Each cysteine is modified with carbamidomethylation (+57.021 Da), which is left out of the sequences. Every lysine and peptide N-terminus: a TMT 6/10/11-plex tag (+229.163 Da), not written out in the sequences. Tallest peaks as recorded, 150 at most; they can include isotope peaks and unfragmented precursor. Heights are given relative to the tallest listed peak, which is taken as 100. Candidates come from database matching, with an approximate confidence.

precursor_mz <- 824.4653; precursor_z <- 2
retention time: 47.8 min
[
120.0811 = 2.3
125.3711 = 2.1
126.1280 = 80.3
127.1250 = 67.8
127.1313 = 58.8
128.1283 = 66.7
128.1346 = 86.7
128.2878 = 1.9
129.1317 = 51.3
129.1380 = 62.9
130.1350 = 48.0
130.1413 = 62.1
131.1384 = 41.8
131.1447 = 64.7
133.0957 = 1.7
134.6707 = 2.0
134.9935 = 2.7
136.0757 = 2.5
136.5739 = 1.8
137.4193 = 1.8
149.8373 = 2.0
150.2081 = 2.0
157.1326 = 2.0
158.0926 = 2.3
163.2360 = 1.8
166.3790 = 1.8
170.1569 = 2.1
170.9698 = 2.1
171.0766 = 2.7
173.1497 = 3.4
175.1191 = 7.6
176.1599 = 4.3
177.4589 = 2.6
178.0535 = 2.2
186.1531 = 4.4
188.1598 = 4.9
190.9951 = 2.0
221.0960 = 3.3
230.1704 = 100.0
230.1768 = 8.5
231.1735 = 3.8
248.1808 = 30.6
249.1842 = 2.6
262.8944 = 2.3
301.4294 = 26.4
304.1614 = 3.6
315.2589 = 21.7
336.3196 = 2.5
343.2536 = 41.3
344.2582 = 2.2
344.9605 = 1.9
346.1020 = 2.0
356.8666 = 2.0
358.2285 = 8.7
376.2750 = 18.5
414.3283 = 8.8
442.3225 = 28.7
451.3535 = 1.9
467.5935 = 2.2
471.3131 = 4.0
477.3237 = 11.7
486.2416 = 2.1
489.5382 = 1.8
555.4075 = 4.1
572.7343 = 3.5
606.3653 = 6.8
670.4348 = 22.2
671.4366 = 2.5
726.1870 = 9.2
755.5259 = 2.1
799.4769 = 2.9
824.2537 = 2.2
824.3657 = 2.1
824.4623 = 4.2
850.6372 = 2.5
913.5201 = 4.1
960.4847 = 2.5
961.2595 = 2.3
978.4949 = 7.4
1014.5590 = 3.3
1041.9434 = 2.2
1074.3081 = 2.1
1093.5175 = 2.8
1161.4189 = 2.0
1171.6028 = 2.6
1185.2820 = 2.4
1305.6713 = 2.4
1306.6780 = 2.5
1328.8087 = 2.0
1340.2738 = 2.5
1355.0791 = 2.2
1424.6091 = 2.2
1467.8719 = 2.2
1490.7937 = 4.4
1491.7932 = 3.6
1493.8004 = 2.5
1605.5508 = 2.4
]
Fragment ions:
m/z 126.1280: reporter ion
m/z 127.1250: reporter ion
m/z 127.1313: reporter ion
m/z 128.1283: reporter ion
m/z 128.1346: reporter ion
m/z 129.1317: reporter ion
m/z 129.1380: reporter ion
m/z 130.1350: reporter ion
m/z 130.1413: reporter ion
m/z 131.1384: reporter ion
m/z 131.1447: reporter ion
m/z 230.1704: tag ion
m/z 231.1735: tag ion iso1
m/z 315.2589: a1
m/z 343.2536: b1
m/z 344.2582: b1 iso1
m/z 376.2750: y1
m/z 414.3283: a2
m/z 442.3225: b2
m/z 477.3237: y2
m/z 555.4075: b3
m/z 606.3653: y3
m/z 670.4348: b4
m/z 671.4366: b4 iso1
m/z 799.4769: b5
m/z 824.4623: precursor^2+
m/z 913.5201: b6
m/z 960.4847: y6-H2O
m/z 978.4949: y6
m/z 1093.5175: y7
m/z 1171.6028: b8
m/z 1305.6713: y9
m/z 1306.6780: y9 iso1
Best candidate: LVLDENEETK (almost certain, 99%)
Mass error: +1.7 ppm
Explained intensity: 81%
Bonds covered: 9 of 9
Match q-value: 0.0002
Source protein: Transcriptional regulator ATRX (Atrx, Q61687)
Precursor neutral mass: 1646.916 Da

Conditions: The sample was taken from Mus musculus. Sample conditions: run type: fraction series; material: hippocampus; time: 12 months of age; extract: RIPA-insoluble fraction (8 M urea, 2% SDS); tmt mix: wild type and N40K transgenic; fraction: 35. Enzyme: trypsin. Which instrument and fragmentation? Q Exactive HF and HCD.